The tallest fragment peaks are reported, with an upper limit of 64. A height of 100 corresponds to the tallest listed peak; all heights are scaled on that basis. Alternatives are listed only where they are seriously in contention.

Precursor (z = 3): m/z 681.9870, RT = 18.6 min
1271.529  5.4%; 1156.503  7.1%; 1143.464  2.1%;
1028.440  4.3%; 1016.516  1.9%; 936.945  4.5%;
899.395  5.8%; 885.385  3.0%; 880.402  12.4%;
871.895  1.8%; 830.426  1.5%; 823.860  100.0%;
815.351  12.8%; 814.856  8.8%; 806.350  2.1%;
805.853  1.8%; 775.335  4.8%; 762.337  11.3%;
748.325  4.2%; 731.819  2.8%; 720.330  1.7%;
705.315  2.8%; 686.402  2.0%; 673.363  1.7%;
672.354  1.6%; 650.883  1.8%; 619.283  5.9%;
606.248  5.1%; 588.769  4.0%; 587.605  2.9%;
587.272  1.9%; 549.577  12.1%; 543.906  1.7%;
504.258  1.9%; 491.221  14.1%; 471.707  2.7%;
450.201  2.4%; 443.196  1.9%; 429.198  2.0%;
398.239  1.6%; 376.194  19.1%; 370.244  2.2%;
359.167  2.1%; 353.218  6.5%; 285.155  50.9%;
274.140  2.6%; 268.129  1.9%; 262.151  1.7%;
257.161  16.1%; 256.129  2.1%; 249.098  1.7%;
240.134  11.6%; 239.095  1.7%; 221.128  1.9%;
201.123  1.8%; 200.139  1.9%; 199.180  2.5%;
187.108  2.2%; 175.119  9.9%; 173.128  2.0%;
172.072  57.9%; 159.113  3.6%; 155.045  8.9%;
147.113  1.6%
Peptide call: GNLLPSYRDEHGVDDNSR - 0.99
Modifications: none; Elemental formula: C84H130N28O32; Precursor mass error: -0.7 ppm; Intensity explained: 80%; Backbone bonds with an ion: 15 of 17; Protein's organism: Aliivibrio salmonicida; Measured neutral mass: 2042.939 Da; Order not fixed by the main ion series: G1-N2, Y7-R8
Peak annotations:
mz,ion
155.045,b2-NH3+
172.072,b2+
175.119,y1+
257.161,a3+
262.151,y2+
268.129,b3-NH3+
285.155,b3+
359.167,y3-NH3+
370.244,a4+
376.194,y3+
398.239,b4+
450.201,y8++
491.221,y4+
504.258,internal-PSYR
587.272,y15+++
587.605,y15+++ isotope
606.248,y5+
619.283,internal-PSYRD
705.315,y6+
731.819,y12++
748.325,internal-PSYRDE
762.337,y7+
775.335,y13++
814.856,y14-H2O++
815.351,y14-NH3++
823.860,y14++
871.895,y15-NH3++
880.402,y15++
899.395,y8+
936.945,y16++
1016.516,b9+
1028.440,y9+
1143.464,y10+

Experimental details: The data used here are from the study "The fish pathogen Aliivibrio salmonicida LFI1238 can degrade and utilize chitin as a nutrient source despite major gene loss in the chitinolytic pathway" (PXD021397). The sample derives from Aliivibrio salmonicida LFI1238. Recorded for this sample: strain: LFI1238; medium: minimal medium with 1% beta-chitin as sole carbon source; time: mid-exponential phase. Digestion enzyme: trypsin. These are HCD spectra acquired on Q Exactive.